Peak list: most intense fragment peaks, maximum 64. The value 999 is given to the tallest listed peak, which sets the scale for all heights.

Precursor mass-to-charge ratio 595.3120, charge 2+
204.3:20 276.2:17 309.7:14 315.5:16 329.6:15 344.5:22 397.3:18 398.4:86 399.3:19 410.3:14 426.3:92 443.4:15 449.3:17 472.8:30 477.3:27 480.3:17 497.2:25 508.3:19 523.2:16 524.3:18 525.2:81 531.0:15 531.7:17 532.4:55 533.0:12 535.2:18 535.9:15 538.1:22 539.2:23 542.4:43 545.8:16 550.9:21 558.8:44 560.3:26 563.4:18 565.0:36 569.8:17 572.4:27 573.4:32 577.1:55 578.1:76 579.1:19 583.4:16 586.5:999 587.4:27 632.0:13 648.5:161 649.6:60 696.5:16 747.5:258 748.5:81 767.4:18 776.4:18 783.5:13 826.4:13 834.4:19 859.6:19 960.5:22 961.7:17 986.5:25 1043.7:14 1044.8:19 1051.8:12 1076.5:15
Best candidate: QTNVVGNSSVGK 0.99
Modifications: none
Chemical formula: C48H84N16O19
Precursor mass error: -0.4 ppm
Cleavages seen: 5 of 11
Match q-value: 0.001
Explained peaks:
477.3 y5
648.5 y7
747.5 y8
960.5 y10
542.4 b5
986.5 b10
573.4 y6-H2O
426.3 b4-NH3
525.2 b5-NH3
586.5 precursor-H2O++
649.6 y7 isotope
748.5 y8 isotope
961.7 y10 isotope

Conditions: The study's record names Bathymodiolus thermophilus and Bathymodiolus azoricus. Conditions of this sample: material: gill tissue. Enzyme: trypsin. The fragment scans are low resolution (about ±0.5 m/z).